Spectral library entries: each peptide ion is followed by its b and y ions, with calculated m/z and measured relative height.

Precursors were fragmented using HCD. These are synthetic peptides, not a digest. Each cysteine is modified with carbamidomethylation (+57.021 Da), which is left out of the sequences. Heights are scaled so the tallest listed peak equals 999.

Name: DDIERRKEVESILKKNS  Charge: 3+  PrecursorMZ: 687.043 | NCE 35
106.0499=107 y1
220.0928=244 y2
231.0612=58 b2
344.1452=30 b3
348.1878=365 y3
393.1987=47 b6++
457.2462=75 b7++
476.2827=97 y4
521.7675=125 b8++
589.3668=21 y5
629.2889=20 b5
635.8229=189 b10++
679.3389=220 b11++
735.8810=415 b12++
792.4230=491 b13++
856.4705=999 b14++
920.5180=197 b15++

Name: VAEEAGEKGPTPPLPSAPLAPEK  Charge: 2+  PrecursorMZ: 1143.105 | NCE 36
147.1128=155 y1
171.1128=128 b2
276.1554=130 y2
300.1554=105 b3
373.2082=999 y3
429.1980=75 b4
444.2453=267 y4
500.2351=49 b5
557.2566=50 b6
557.3293=10 y5
583.7880=16 b12++
608.8505=29 y12++
654.3821=427 y6
686.2991=70 b7
725.4192=72 y7
737.3828=8 b15++
800.4589=27 y16++
812.4512=22 y8
814.3941=21 b8
871.4156=132 b9
909.5040=261 y9
968.4683=19 b10
1022.5881=15 y10
1069.5160=90 b11
1119.6409=49 y11
1216.6936=282 y12
1376.7056=76 b14
1414.7941=39 y14
1471.8156=65 y15
1560.7904=10 b16
1599.9105=19 y16
1631.8275=19 b17

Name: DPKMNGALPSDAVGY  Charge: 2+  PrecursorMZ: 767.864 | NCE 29
182.0812=468 y1
213.0870=79 b2
239.1026=409 y2
338.1711=196 y3
341.1819=57 b3
414.2076=213 b8++
462.7340=35 b9++
472.2224=54 b4
506.2500=49 b10++
563.7635=174 b11++
586.2654=37 b5
599.2820=354 b12++
643.2868=39 b6
648.8163=61 b13++
708.3199=409 y7
714.3239=230 b7
821.4039=80 y8
827.4080=999 b8
1126.5198=42 b11
1197.5569=284 b12
1296.6252=63 b13

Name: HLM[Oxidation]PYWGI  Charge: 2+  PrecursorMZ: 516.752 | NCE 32
132.1019=787 y1
189.1234=999 y2
251.1503=653 b2
398.1856=638 b3
495.2384=69 b4
658.3018=723 b5
844.3810=242 b6
901.4025=248 b7

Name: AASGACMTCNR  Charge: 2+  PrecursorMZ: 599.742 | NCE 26
143.0815=207 b2
175.1190=54 y1
230.1135=154 b3
287.1350=144 b4
289.1619=91 y2
358.1721=176 b5
421.1593=273 y6++
449.1925=203 y3
456.6779=126 y7++
485.1886=72 y8++
518.2028=50 b6
528.7046=761 y9++
550.2402=563 y4
564.2231=123 y10++
649.2432=36 b7
681.2807=605 y5
750.2909=20 b8
841.3113=999 y6
912.3484=239 y7
969.3699=406 y8
1056.4020=383 y9

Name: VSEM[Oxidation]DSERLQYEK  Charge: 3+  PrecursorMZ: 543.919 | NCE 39
147.1128=999 y1
187.1077=235 b2
276.1554=412 y2
439.2187=354 y3
526.7722=322 y8++
567.2773=76 y4
584.2856=187 y9++
657.8033=79 y10++
680.3614=74 y5
765.8407=84 y12++
836.4625=81 y6
1052.5371=314 y8
1167.5641=360 y9
1191.5310=74 b10

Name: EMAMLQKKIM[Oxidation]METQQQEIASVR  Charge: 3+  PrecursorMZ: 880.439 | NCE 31
175.1190=635 y1
261.0904=468 b2
274.1874=131 y2
332.1275=718 b3
361.2194=291 y3
432.2565=533 y4
463.1679=236 b4
537.2960=722 b9++
545.3406=574 y5
610.8137=125 b10++
674.3832=551 y6
791.3790=136 b13++
802.4418=999 y7
832.4056=177 b7
855.4083=102 b14++
919.4376=145 b15++
930.5003=852 y8
968.5032=232 y16++
1032.5325=234 y17++
1058.5588=579 y9
1089.0745=207 y18++
1154.5947=129 y19++
1159.6066=693 y10
1190.1133=151 y20++
1220.6200=135 b10
1288.6492=311 y11
1419.6897=148 y12

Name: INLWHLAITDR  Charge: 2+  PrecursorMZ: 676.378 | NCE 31
175.1190=363 y1
228.1343=859 b2
290.1459=32 y2
341.2183=429 b3
391.1936=121 y3
413.2325=391 y7++
504.2776=139 y4
506.2722=206 y8++
527.2977=82 b4
562.8142=181 y9++
575.3148=570 y5
619.8356=258 y10++
664.3566=166 b5
688.3988=727 y6
777.4406=93 b6
825.4577=999 y7
848.4777=76 b7
961.5618=28 b8
1011.5370=437 y8
1124.6211=159 y9
1177.6365=28 b10
1238.6641=26 y10

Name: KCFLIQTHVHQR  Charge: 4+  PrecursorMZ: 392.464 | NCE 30
175.1190=452 y1
289.1329=115 b2
303.1775=326 y2
338.6855=433 y5++
389.2094=383 y6++
422.2255=28 b10+++
436.2013=501 b3
440.2365=999 y3
453.2386=181 y7++
509.7807=177 y8++
539.3049=801 y4
549.2853=756 b4
662.3694=86 b5
676.3638=418 y5
777.4114=177 y6
905.4700=33 y7

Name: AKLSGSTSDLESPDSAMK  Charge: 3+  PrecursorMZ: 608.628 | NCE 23
147.1128=120 y1
200.1394=82 b2
324.6547=253 y6++
368.1707=389 y7++
424.2114=171 b9++
432.6920=32 y8++
436.2224=32 y4
457.2769=29 b5
480.7535=118 b10++
489.2340=41 y9++
545.2748=314 b11++
551.2494=34 y5
588.7908=141 b12++
648.3021=676 y6
732.3887=29 b8
735.3342=999 y7
773.8652=35 b16++
847.4156=532 b9
864.3768=615 y8
960.4996=227 b10
977.4608=46 y9
1089.5422=189 b11
1176.5742=49 b12

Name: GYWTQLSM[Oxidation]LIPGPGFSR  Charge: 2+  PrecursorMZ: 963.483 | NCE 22
175.1190=8 y1
221.0921=1 b2
262.1510=17 y2
407.1714=12 b3
409.2194=4 y3
466.2408=2 y4
508.2191=13 b4
563.2936=26 y5
589.3054=2 y11++
620.3151=29 y6
636.2776=13 b5
709.8766=7 y13++
717.3679=999 y7
749.3617=41 b6
760.4005=9 y14++
830.4519=70 y8
836.3937=13 b7
853.4402=10 y15++
943.5359=24 y9
983.4291=15 b8
1090.5714=17 y10
1096.5132=77 b9
1177.6034=60 y11
1209.5973=256 b10
1290.6875=26 y12
1306.6500=7 b11
1363.6715=7 b12
1418.7461=8 y13
1517.7457=1 b14
1519.7937=7 y14
1664.8141=3 b15

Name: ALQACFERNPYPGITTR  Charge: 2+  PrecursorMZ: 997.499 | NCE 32
175.1190=918 y1
185.1284=120 b2
276.1666=190 y2
313.1870=386 b3
377.2143=219 y3
384.2242=180 b4
544.2548=64 b5
545.7585=128 b9++
547.3198=67 y5
587.8200=741 y10++
594.2849=74 b10++
644.3726=929 y6
725.8755=136 y12++
805.8908=57 y13++
807.4359=90 y7
820.3658=57 b7
841.4094=130 y14++
904.4887=999 y8
976.4669=704 b8
1018.5316=524 y9
1090.5099=479 b9
1350.6260=610 b11
1504.7002=80 b13
1617.7842=87 b14
1819.8796=106 b16

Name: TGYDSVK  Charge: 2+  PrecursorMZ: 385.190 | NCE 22
147.1128=92 y1
159.0764=334 b2
246.1812=18 y2
306.1554=59 y5++
322.1397=31 b3
333.2133=93 y3
334.6661=26 y6++
437.1667=29 b4
448.2402=248 y4
524.1987=10 b5
611.3035=793 y5
668.3250=999 y6